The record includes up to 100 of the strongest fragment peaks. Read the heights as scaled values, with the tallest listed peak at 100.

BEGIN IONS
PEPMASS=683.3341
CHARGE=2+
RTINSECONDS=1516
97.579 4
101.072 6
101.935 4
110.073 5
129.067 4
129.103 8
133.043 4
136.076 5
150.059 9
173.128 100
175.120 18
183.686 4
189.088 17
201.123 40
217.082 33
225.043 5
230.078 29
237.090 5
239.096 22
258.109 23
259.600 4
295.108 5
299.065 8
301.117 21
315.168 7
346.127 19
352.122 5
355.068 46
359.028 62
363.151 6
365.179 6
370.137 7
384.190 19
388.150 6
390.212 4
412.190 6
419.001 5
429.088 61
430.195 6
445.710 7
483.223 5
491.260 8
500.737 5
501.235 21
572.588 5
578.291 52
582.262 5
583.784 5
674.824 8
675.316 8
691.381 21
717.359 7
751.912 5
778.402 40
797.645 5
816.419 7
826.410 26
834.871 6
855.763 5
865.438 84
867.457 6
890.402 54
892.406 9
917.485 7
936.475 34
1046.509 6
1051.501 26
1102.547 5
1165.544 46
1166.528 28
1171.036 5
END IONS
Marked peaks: 101.072: imm(Q), 173.128: a2, 175.120: y1, 189.088: int ST, 201.123: b2, 230.078: int ND, 301.117: int NDA, 315.168: b3, 388.150: int NDAS, 390.212: y3, 412.190: b4-H2O, 430.195: b4, 483.223: b5-H2O, 491.260: y4, 501.235: b5, 578.291: y5, 674.824: parent-NH3++, 691.381: y6, 778.402: y7, 865.438: y8, 936.475: y9, 1051.501: y10, 1165.544: y11
Peptide candidates:
  SINDASSISTSQR (confidence 99%)
Molecular formula: C53H92N18O24
Theoretical neutral mass: 1364.6532 Da
Precursor mass error: +0.3 ppm
Protein match: Zinc finger protein 813 (ZNF813, Q6ZN06)
Position in protein: 167-179
Organism: Homo sapiens

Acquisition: The sample under study is from Homo sapiens. The protease used was trypsin. Fragmentation | HCD.